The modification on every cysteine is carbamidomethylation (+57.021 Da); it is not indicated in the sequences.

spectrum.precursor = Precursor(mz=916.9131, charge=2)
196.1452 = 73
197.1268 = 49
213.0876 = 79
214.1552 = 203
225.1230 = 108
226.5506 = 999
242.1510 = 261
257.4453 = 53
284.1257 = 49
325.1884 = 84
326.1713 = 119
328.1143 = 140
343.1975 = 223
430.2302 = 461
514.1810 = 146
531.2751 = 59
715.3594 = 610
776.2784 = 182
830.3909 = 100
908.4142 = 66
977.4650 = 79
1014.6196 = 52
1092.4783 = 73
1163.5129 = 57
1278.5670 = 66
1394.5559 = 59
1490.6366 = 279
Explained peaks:
430.2302  y4
531.2751  y5
715.3594  y7
830.3909  y8
977.4650  y9
1092.4783  y10
1163.5129  y11
1278.5670  y12
1490.6366  y14
242.1510  b2
343.1975  b3
225.1230  b2-NH3
325.1884  b3-H2O
326.1713  b3-NH3
214.1552  a2
908.4142  precursor-NH3^2
213.0876  int PD
284.1257  int PGE
328.1143  int PDD
514.1810  int PDDAD
What it could be:
1) QLTPDDADFDPSTPGEK - confident, 99%
Modified residues: none; Formula: C78H117N19O32; Precursor mass error: +0.2 ppm; Matched intensity: 69%; Source protein: CCT-theta (FOMPIDRAFT_1143744, S8FW55); Residues: 365-381; Neutral mass: 1831.812 Da; Residues the ladder does not order: Q1-L2, P4-D5, P11-S12, P14-K17

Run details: Sample organism: Fomitopsis pinicola. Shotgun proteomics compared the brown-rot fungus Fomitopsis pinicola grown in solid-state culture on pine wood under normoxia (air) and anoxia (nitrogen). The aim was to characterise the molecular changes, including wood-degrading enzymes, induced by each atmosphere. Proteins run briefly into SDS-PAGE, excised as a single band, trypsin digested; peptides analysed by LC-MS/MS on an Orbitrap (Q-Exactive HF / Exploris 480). Protease for the digest: trypsin. Data acquired on Orbitrap Exploris 480.